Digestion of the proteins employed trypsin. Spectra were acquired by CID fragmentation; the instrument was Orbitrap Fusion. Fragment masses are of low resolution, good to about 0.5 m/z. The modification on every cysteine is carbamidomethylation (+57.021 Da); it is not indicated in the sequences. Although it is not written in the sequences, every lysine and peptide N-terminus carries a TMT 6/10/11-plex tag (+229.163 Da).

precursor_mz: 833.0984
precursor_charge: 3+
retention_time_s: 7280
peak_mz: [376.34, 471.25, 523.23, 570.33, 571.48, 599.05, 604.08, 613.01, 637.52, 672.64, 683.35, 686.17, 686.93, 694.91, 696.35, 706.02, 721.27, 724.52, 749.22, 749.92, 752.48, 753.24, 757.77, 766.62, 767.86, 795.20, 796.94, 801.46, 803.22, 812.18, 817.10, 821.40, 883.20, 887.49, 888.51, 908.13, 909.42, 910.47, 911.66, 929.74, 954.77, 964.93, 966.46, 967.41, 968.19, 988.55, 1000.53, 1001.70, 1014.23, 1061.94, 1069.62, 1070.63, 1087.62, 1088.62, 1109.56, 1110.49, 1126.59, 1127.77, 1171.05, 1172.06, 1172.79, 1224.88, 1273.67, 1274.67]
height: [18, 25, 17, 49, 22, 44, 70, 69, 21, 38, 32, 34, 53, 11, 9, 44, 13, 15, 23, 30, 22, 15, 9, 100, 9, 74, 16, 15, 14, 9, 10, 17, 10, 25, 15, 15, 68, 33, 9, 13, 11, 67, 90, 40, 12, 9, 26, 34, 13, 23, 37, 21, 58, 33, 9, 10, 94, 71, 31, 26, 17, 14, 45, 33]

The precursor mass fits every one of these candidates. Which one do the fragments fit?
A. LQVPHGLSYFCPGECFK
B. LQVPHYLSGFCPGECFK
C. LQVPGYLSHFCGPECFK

Option: C; peptide: LQVPGYLSHFCGPECFK. Matches (b and y ions) = 18 for A, 19 for B and 26 for C.

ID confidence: secure
Annotated peaks: 376.34 is y1, 523.23 is y2, 683.35 is y3, 909.42 is y5, 966.46 is y6, 1126.59 is y7, 1273.67 is y8, 637.52 is y8++, 706.02 is y9++, 749.22 is y10++, 964.93 is y14++, 1014.23 is y15++, 471.25 is b2, 570.33 is b3, 724.52 is b5, 1000.53 is b7, 1087.62 is b8, 613.01 is b9++, 686.17 is b10++, 766.62 is b11++, 795.20 is b12++, 908.13 is b14++, 1061.94 is b16++, 796.94 is y11-H2O++, 887.49 is b6 or y12++, 571.48 is b3 iso1, 910.47 is y5 iso1, 967.41 is y6 iso1, 1088.62 is b8 iso1, 1127.77 is y7 iso1, 1274.67 is y8 iso1